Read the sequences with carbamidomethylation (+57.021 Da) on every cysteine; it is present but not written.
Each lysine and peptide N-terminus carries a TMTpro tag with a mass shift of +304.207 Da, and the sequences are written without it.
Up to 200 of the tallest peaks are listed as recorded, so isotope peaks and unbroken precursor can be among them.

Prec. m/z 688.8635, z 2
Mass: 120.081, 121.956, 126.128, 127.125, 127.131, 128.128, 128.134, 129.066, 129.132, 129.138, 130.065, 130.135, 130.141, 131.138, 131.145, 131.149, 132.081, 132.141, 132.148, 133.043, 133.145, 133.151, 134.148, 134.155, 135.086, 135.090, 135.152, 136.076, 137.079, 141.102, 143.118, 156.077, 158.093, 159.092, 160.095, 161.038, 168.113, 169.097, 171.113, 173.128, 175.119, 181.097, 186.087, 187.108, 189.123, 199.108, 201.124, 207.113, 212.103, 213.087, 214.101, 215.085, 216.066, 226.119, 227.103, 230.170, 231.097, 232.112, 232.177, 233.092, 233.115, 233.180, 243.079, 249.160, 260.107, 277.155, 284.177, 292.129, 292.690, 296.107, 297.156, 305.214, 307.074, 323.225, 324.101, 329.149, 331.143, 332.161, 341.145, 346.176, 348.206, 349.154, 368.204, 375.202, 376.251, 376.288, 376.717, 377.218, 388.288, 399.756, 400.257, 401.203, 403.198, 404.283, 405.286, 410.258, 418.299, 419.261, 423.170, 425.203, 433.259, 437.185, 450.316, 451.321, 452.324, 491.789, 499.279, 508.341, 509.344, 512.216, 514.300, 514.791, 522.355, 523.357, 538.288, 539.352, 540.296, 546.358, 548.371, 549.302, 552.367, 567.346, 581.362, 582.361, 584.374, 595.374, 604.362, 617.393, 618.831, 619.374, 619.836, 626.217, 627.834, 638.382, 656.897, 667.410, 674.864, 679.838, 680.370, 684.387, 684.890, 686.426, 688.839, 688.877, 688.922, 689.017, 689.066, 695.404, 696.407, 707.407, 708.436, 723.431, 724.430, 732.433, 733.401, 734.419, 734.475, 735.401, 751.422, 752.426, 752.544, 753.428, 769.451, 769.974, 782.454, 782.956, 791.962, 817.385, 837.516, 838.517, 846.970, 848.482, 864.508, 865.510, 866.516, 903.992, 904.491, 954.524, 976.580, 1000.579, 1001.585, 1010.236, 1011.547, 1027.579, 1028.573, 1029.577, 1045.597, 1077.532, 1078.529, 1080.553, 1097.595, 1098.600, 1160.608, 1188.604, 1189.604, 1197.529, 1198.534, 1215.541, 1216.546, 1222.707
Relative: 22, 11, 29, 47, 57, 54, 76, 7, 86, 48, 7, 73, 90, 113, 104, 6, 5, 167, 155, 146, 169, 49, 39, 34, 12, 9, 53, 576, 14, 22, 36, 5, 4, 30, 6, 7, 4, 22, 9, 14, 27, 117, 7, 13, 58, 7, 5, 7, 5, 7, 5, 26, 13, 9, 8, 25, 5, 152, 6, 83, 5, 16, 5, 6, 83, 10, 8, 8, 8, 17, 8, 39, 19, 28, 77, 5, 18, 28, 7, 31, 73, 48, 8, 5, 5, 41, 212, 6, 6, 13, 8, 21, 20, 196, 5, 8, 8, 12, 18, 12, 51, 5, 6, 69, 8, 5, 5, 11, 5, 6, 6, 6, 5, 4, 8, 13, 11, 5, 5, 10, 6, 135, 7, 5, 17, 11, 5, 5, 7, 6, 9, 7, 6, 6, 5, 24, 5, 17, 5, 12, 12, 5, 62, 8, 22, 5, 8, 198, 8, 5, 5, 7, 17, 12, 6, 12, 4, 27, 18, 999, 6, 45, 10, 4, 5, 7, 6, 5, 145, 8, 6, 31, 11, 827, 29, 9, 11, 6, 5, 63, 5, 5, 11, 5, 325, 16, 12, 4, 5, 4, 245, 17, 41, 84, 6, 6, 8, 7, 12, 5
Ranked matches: {"VYQGLYCVA": "99%"}
PTMs: only the fixed ones | Elemental formula: C57[13C]7H98N12[15N]2O17S | Monoisotopic mass: 1375.7131 Da | Intensity explained: 74% | Bonds covered: 7 of 8 | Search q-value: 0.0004 | Source protein: 26S proteasome non-ATPase regulatory subunit 6 (Psmd6, Q99JI4) | Taxon: Mus musculus | Measured neutral mass: 1375.712 Da
Identified fragments:
- 126.128: tag reporter
- 127.125: tag reporter
- 127.131: tag reporter
- 128.128: tag reporter
- 128.134: tag reporter
- 129.132: tag reporter
- 129.138: tag reporter
- 130.135: tag reporter
- 130.141: tag reporter
- 131.138: tag reporter
- 131.145: tag reporter
- 131.149: tag reporter
- 132.141: tag reporter
- 132.148: tag reporter
- 133.043: imm. C(cam)
- 133.145: tag reporter
- 133.151: tag reporter
- 134.148: tag reporter
- 134.155: tag reporter
- 135.152: tag reporter
- 136.076: imm. Y
- 137.079: imm. Y M+1
- 158.093: int(QG-CO)
- 171.113: y2-H2O
- 186.087: int(QG)
- 189.123: y2
- 232.112: int(CV-CO)
- 233.115: int(CV-CO) M+1
- 249.160: int(LY-CO)
- 260.107: int(CV)
- 277.155: int(LY)
- 292.129: int(YQ)
- 296.107: int(YC-CO)
- 305.214: whole tag
- 324.101: int(YC)
- 331.143: y3-H2O
- 349.154: y3
- 376.288: a1
- 404.283: b1
- 405.286: b1 M+1
- 423.170: int(YCV)
- 437.185: int(LYC)
- 512.216: y4
- 539.352: a2
- 567.346: b2
- 667.410: a3
- 695.404: b3
- 696.407: b3 M+1
- 724.430: a4
- 734.419: b4-H2O
- 735.401: b4-NH3
- 752.426: b4
- 753.428: b4 M+1
- 837.516: a5
- 838.517: a5 M+1
- 848.482: b5-NH3
- 865.510: b5
- 866.516: b5 M+1
- 1000.579: a6
- 1001.585: a6 M+1
- 1011.547: b6-NH3
- 1028.573: b6
- 1029.577: b6 M+1
- 1160.608: a7
- 1188.604: b7
- 1189.604: b7 M+1

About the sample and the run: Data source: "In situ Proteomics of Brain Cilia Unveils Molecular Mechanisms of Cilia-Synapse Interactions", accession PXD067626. The sample analysed here came from Mus musculus. Sample details: extract: streptavidin-enriched biotinylated proteins; fraction: fraction 7. Digested with trypsin. Precursor fragmentation: HCD.